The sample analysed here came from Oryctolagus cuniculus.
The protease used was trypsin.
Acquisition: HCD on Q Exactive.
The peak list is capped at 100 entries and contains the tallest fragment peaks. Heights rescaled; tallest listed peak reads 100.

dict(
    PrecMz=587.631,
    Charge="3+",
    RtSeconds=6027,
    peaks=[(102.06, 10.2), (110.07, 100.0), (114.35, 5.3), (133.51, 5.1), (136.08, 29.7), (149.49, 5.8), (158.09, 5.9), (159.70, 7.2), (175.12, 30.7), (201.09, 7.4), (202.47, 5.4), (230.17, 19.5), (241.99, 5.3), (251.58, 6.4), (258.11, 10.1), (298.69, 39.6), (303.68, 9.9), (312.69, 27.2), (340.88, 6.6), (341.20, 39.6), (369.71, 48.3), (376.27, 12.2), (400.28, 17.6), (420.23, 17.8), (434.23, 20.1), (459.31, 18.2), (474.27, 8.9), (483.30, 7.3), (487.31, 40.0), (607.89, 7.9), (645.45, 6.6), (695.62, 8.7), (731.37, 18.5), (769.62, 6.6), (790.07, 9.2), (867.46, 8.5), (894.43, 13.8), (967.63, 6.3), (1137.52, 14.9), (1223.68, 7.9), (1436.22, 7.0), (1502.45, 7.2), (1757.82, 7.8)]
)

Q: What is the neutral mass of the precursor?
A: Applying (m/z − 1.00728) × 3 yields 1759.871 Da.

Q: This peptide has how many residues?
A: It contains 15 residues.

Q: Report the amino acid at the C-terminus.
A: R (arginine).

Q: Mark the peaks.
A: 175.12 [y1 +R], 474.27 [y4 +AVE], 731.37 [y7 +GAE], 894.43 [y8 +Y], 1137.52 [y11 +GGE], 400.28 [b2 +[+229.1629]-IG], 487.31 [b3 +S], 312.69 [b4++ +H], 341.20 [b5++ +G], 369.71 [b6++ +G], 867.46 [b7 +E], 434.23 [b7++], 158.09 [y1-NH3], 303.68 [b4-H2O++], 459.31 [a3], 201.09 [int. AE], 258.11 [int. GAE], 102.06 [E immonium], 110.07 [H immonium], 136.08 [Y immonium], 230.17 [cleaved tag]

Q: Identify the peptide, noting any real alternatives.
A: [+229.1629]-IGSHGGEYGAEAVER
Est. probability: 99%

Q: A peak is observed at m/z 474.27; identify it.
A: You are looking at y4 at m/z 474.27, which corresponds to the last 4 residues (AVER), charge 1+.

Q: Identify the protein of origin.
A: Hemoglobin subunit alpha-1/2 (P01948), residues 18 to 32 (not unique: other genes encoding it, 2).